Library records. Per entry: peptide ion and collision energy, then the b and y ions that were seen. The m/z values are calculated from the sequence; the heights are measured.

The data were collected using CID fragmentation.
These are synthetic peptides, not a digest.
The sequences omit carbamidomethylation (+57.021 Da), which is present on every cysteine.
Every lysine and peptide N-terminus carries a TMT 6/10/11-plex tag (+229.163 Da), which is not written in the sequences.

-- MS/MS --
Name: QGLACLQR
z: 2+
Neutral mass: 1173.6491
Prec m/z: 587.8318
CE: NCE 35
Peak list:
817.435(100) "y7"
759.402(74) "b5"
1000.545(64) "b7"
872.486(55) "b6"
358.229(54) "b1"
528.334(53) "b3"
599.371(45) "b4"
760.413(34) "y6"
647.329(32) "y5"
415.250(19) "b2"
175.119(17) "y1"
576.292(13) "y4"
416.262(8) "y3"
303.178(6) "y2"
380.710(4) "y6^2"

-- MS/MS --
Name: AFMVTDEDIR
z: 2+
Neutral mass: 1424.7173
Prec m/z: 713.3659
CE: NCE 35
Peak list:
1138.529(100) "b8"
288.203(57) "y2"
894.459(29) "b6"
532.273(13) "y4"
678.385(11) "b4"
579.316(7) "b3"
1125.525(6) "y9"
301.207(4) "b1"
448.276(4) "b2"
779.432(4) "b5"
847.416(4) "y7"
978.456(4) "y8"
1023.502(4) "b7"
1251.613(4) "b9"
748.347(3) "y6"
403.230(2) "y3"
647.299(1) "y5"

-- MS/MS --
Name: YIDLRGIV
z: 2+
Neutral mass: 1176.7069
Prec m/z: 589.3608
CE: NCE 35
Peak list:
621.345(100) "b3"
557.377(97) "y5"
530.821(11) "b7^2"
445.768(8) "b5^2"
474.279(5) "b6^2"
393.234(4) "b1"
785.488(3) "y7"
506.318(2) "b2"
672.404(2) "y6"
734.429(2) "b4"
444.293(1) "y4"

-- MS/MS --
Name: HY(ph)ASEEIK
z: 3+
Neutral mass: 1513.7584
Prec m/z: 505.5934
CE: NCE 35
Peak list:
376.276(100) "y1"
489.360(66) "y2"
513.710(51) "b6^2"
570.252(44) "b7^2"
449.189(36) "b5^2"
618.402(29) "y3"
341.152(21) "b3^2"
681.296(18) "b3"
384.668(12) "b4^2"
305.633(8) "b2^2"
245.184(7) "y2^2"
897.371(7) "b5"
367.229(6) "b1"
768.328(6) "b4"
574.776(5) "y7^2"
610.259(5) "b2"
747.445(5) "y4"
834.477(5) "y5"
1026.413(5) "b6"
417.742(4) "y5^2"
453.261(4) "y6^2"
309.705(2) "y3^2"
374.226(2) "y4^2"

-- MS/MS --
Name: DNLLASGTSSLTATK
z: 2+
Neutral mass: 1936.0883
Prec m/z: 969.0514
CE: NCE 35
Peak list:
1252.695(100) "y11"
685.408(97) "b4"
1181.657(90) "y10"
756.445(77) "b5"
572.324(70) "b3"
1094.625(57) "y9"
936.556(51) "y7"
459.240(44) "b2"
1365.779(41) "y12"
843.477(39) "b6"
649.408(34) "y4"
849.524(30) "y6"
477.323(27) "y2"
548.361(27) "y3"
376.276(23) "y1"
345.197(21) "b1"
1592.906(19) "y14"
762.492(18) "y5"
1037.604(18) "y8"
1088.578(17) "b9"
900.499(16) "b7"
1001.547(16) "b8"
1175.611(15) "b10"
1288.695(15) "b11"
1478.863(14) "y13"
1460.779(13) "b13"
1389.742(12) "b12"
1561.827(11) "b14"
683.393(1) "y12^2"
739.935(1) "y13^2"

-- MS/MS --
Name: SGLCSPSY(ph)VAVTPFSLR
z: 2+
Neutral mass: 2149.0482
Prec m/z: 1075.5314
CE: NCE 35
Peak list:
720.404(100) "y6"
619.356(92) "y5"
1430.659(77) "b11"
1416.692(51) "y12"
734.370(41) "b5"
890.509(36) "y8"
647.338(35) "b4"
1503.724(27) "y13"
487.308(26) "b3"
1331.590(23) "b10"
1260.553(22) "b9"
819.472(21) "y7"
989.578(20) "y9"
1319.640(12) "y11"
374.224(11) "b2"
1161.485(10) "b8"
1232.608(9) "y10"
1833.860(8) "y16"
1531.707(7) "b12"
375.235(6) "y3"
1776.839(6) "y15"
918.455(5) "b7"
1775.828(5) "b14"
317.202(4) "b1"
831.423(4) "b6"
1628.759(4) "b13"
522.303(3) "y4"
1975.944(3) "b16"
445.758(2) "y8^2"
660.323(2) "y11^2"
832.381(2) "y14^2"
917.434(2) "y16^2"
1663.755(2) "y14"
752.366(1) "y13^2"